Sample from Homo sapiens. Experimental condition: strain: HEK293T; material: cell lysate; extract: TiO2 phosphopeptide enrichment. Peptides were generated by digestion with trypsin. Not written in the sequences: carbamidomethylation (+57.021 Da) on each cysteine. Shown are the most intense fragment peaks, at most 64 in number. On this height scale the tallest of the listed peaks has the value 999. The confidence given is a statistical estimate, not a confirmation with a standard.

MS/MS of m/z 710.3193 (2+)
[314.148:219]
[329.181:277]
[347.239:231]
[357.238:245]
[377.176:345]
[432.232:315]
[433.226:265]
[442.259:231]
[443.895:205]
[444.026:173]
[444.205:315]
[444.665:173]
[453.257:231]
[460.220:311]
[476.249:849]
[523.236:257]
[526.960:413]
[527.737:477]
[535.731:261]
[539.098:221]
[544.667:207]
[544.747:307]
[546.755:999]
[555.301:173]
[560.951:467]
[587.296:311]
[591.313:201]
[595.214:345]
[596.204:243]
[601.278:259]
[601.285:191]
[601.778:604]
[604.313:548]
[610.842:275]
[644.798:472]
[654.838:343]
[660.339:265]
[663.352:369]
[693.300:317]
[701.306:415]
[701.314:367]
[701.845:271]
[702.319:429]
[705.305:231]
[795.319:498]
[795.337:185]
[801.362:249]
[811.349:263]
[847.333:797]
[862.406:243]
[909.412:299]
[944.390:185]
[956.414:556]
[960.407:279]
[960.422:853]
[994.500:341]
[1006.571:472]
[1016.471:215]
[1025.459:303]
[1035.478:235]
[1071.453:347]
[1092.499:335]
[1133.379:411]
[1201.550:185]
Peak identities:
ion	m/z
y3	377.176
y4	476.249
y5	604.313
y6	847.333
y7	960.422
y8^2+	544.747
y9	1201.550
y9^2+	601.285
y10^2+	644.798
b4	460.220
b7	944.390
y8-NH3	1071.453
y8-H2O^2+	535.731
b3-H2O	314.148
b5-H2O	555.301
b8-H2O	1025.459
p-H2O^2+	701.314
int. SLQ	329.181
Top candidate: MSLQLY[+79.9663]QVDSR
ID confidence: 99%
PTMs: phosphorylation on Y6
Precursor mass error: -1.7 ppm
Source protein: 5'-AMP-activated protein kinase catalytic subunit alpha-1 (PRKAA1, Q13131)
Organism: Homo sapiens
Observed mass: 1418.624 Da